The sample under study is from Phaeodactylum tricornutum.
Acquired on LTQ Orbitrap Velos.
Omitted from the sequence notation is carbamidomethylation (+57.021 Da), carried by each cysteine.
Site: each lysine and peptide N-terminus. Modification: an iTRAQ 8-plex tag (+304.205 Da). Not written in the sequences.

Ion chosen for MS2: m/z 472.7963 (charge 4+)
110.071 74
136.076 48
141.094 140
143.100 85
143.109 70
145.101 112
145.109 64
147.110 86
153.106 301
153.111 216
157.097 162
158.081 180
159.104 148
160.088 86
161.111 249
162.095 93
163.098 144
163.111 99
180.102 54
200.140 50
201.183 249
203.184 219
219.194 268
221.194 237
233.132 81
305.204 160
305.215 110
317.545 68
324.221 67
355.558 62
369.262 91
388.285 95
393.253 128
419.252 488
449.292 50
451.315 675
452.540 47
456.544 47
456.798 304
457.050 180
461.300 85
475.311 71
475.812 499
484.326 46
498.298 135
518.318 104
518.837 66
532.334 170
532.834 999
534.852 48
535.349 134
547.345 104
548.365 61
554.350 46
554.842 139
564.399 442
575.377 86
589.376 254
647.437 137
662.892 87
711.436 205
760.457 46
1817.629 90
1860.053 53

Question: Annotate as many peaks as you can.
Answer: y1 451.315, y2 564.399, y3 711.436, b1 419.252, b2 518.318, b3(2+) 475.812, b4(2+) 532.834, b5(2+) 589.376, b6(2+) 662.892, y3-CH4SO 647.437, precursor-CH4SO(4+) 456.798, intact tag 305.215, precursor-CH4SO(4+) M+1 457.050

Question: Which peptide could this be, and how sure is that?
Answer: NVKNIM(ox)LK (very high)

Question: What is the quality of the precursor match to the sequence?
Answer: The deviation from the calculated m/z of 472.8009 is -9.7 ppm.

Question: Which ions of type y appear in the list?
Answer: y1, y2 and y3.